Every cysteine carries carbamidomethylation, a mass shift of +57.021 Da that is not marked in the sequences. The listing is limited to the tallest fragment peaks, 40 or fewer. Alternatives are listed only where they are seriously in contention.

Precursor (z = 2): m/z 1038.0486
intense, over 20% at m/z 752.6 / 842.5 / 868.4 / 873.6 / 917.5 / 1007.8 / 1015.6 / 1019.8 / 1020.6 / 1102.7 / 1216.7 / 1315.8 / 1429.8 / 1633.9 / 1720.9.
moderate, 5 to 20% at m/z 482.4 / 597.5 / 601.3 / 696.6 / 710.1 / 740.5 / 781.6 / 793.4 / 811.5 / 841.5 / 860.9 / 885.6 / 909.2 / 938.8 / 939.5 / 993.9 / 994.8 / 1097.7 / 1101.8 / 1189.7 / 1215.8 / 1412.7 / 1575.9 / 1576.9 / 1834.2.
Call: QLISGFNVNSFGDVDLTIK[Label:13C(6)15N(2)]
Probability: 99%
Other candidates: none in contention
Modifications: a heavy SILAC label on K19 | Molecular formula: C87[13C]6H147N21[15N]2O30 | Mass error: +0.0 ppm | Intensity explained: 55% | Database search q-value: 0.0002 | Taxon: Staphylococcus aureus | Neutral mass: 2074.083 Da | Residues whose order the peaks leave open: Q1-L2, G5-F6, D15-K19
Peak identities:
- 482.4: b5-NH3 or y4
- 597.5: y5
- 696.6: y6
- 793.4: y7-H2O
- 811.5: y7
- 841.5: b8-H2O
- 842.5: b8-NH3
- 860.9: y16++
- 868.4: y8
- 917.5: y17++
- 1015.6: y9
- 1102.7: y10
- 1189.7: b11-H2O
- 1216.7: y11
- 1315.8: y12
- 1412.7: y13-NH3
- 1429.8: y13
- 1575.9: b15-H2O
- 1633.9: y15
- 1720.9: y16
- 1834.2: y17

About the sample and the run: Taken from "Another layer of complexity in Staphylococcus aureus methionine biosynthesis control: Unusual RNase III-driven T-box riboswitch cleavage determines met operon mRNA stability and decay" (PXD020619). Derived from Staphylococcus aureus subsp. aureus str. Newman. Recorded for this sample: strain: Newman; material: cells; medium: chemically defined medium without methionine; treatment: methionine addition after methionine deprivation; dose: 10 mM methionine. The protein sample was treated with trypsin for digestion. MS2 resolution: low (0.5 m/z tolerance).